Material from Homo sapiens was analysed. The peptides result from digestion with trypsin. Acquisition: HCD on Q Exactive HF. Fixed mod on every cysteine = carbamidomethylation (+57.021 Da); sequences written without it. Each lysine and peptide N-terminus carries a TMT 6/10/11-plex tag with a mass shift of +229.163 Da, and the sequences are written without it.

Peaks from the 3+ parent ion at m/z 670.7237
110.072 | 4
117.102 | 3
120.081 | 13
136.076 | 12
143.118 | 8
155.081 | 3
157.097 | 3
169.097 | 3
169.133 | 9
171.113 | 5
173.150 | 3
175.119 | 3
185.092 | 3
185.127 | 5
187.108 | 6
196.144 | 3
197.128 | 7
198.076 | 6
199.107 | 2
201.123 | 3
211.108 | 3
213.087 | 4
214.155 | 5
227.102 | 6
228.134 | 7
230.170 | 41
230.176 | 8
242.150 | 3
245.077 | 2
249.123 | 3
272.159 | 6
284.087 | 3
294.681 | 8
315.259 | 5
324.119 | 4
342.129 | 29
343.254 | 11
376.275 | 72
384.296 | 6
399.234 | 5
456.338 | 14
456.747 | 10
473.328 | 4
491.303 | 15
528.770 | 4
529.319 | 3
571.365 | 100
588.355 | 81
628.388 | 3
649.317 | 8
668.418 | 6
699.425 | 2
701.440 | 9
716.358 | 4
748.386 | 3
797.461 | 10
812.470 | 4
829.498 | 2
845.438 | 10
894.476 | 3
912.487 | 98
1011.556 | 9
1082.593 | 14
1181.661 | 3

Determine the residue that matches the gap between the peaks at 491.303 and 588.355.
Taking the difference yields 97.052, in agreement with proline (P), residue mass 97.053.

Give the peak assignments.
376.28 [y(1)], 491.30 [y(2)], 588.36 [y(3)], 294.68 [y(3)++], 701.44 [y(4)], 829.50 [y(5)], 343.25 [b(1)], 456.34 [b(2)], 571.37 [b(3)], 668.42 [b(4)], 797.46 [b(5)], 912.49 [b(6)], 1011.56 [b(7)], 1082.59 [b(8)], 1181.66 [b(9)], 812.47 [y(5)-NH3], 894.48 [b(6)-H2O], 315.26 [a(1)], 143.12 [internal VA-CO], 171.11 [internal VA], 185.09 [internal DP-CO], 199.11 [internal PE-CO], 213.09 [internal DP], 214.16 [internal QL-CO], 227.10 [internal PE], 228.13 [internal VQ], 242.15 [internal QL], 245.08 [internal ED], 324.12 [internal DPE-H2O], 342.13 [internal DPE], 230.17 [whole tag]

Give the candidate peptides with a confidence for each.
LLDPEDVAVQLPDK
Certainty: high
Next best: none